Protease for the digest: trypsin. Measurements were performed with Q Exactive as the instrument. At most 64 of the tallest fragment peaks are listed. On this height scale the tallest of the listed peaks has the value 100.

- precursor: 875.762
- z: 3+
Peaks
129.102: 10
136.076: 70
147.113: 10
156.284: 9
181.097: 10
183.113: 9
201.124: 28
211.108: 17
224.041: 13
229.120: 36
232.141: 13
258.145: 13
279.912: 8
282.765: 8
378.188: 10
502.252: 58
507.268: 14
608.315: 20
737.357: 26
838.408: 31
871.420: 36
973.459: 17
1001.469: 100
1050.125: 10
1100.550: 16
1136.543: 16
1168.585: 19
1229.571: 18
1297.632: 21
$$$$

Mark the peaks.
232.141 → y2
507.268 → y5
608.315 → y6
737.357 → y7
838.408 → y8
1001.469 → y9
1100.550 → y10
1229.571 → y11
229.120 → b2
871.420 → b8
1168.585 → b11
1297.632 → b12
211.108 → b2-H2O
201.124 → a2
136.076 → immonium Y

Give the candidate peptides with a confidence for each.
EVLDSRGNPTVEVEVYTETGAFGR (confident, 99%)

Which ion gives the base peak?
Identity of m/z 1001.469: y9 - the last 9 residues (YTETGAFGR), charge 1+.